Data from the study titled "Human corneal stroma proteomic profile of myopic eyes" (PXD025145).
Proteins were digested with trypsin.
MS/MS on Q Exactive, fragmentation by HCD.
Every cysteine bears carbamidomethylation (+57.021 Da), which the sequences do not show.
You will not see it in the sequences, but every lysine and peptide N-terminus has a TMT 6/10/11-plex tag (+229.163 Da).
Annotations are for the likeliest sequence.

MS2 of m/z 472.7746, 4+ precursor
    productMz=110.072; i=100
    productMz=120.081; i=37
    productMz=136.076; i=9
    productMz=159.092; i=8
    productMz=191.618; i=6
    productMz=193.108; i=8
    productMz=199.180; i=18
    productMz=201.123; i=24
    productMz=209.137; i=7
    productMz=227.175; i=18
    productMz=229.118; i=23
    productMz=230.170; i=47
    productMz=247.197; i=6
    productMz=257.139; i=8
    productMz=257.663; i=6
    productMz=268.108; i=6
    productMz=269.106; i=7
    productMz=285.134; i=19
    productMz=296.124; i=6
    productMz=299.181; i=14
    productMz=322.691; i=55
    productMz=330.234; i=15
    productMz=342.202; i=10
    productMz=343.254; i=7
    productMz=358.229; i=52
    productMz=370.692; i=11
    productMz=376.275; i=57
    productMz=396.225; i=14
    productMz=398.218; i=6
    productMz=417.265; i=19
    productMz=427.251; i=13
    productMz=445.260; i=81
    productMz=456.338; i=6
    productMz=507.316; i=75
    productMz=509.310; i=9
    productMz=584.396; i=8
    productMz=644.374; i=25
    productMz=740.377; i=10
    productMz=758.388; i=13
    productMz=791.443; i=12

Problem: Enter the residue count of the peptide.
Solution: It has 12 residues.

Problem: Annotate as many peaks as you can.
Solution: 376.275 y1, 507.316 y2, 644.374 y3, 322.691 y3^2, 791.443 y4, 396.225 y4^2, 509.310 y6^2, 358.229 b1, 445.260 b2, 758.388 b5, 427.251 b2-18, 740.377 b5-18, 330.234 a1, 417.265 a2, 199.180 internal IL-28, 201.123 internal DI-28, 227.175 internal IL, 229.118 internal DI, 257.139 internal FH-28, 269.106 internal HM, 285.134 internal FH, 342.202 internal DIL, 398.218 internal LFH, 110.072 Imm-H, 120.081 Imm-F, 230.170 cleaved tag

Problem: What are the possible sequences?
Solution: QSPTDILLFHMK
Conf.: secure
Runners-up: none

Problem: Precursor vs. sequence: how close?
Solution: The error is 0.0 ppm, given a calculated m/z of 472.7746.

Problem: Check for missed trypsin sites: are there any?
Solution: None present.

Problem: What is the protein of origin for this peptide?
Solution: Collagen alpha-2(VI) chain (COL6A2, P12110), residues 60 to 71.

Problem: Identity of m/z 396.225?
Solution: The signal at m/z 396.225 is annotated y4^2: the last 4 residues (FHMK), charge 2+.